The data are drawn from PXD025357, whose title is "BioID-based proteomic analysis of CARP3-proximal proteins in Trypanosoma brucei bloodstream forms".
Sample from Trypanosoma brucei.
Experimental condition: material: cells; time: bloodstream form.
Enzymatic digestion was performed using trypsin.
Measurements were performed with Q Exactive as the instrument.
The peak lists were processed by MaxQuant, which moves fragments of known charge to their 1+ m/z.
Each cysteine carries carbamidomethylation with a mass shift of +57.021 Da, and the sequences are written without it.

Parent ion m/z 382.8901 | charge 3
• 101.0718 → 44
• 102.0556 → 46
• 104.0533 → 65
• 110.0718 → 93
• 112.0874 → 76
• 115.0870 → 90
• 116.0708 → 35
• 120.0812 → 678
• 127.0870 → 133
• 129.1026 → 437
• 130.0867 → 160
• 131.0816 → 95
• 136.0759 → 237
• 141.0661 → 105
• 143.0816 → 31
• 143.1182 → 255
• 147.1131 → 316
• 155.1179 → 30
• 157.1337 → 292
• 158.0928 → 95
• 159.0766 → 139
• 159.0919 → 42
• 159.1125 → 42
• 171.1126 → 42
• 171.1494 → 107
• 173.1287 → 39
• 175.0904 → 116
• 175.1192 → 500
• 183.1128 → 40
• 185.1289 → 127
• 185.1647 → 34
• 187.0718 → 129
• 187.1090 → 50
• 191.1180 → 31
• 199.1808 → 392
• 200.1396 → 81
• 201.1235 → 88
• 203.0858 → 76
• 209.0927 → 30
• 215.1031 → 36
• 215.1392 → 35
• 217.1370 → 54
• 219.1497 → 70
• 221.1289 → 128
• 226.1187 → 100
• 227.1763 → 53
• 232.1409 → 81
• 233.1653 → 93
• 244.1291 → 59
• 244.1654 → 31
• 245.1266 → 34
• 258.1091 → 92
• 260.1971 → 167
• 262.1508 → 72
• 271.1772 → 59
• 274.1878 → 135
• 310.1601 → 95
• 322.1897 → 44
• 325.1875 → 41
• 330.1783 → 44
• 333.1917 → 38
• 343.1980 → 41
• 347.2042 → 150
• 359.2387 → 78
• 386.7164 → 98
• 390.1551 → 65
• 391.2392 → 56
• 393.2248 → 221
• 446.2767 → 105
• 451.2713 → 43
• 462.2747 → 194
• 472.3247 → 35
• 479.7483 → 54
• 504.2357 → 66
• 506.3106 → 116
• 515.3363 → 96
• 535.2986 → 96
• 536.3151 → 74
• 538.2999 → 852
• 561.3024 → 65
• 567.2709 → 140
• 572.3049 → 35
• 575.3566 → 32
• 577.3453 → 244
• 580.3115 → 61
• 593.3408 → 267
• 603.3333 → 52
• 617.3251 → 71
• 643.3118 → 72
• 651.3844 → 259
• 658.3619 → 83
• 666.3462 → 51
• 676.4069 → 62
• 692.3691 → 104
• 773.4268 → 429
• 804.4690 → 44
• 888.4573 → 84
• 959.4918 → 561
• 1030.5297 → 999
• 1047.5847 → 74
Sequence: VDKQTLAMLK, probability 90%
Modified residues: none | Elemental formula: C50H91N13O15S | Precursor error: +0.6 ppm | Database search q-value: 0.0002 | Organism: Trypanosoma brucei | Precursor neutral mass: 1145.648 Da | Order not shown by the fragments: none
Fragment annotation: 101.0718 = imm. Q, 104.0533 = imm. M, 129.1026 = y_1-H2O, 130.0867 = y_1-NH3, 147.1131 = y_1, 187.1090 = a_2, 215.1031 = b_2, 260.1971 = y_2, 325.1875 = b_3-H2O, 343.1980 = b_3, 391.2392 = y_3, 462.2747 = y_4, 572.3049 = b_5, 575.3566 = y_5, 676.4069 = y_6, 804.4690 = y_7, 1047.5847 = y_9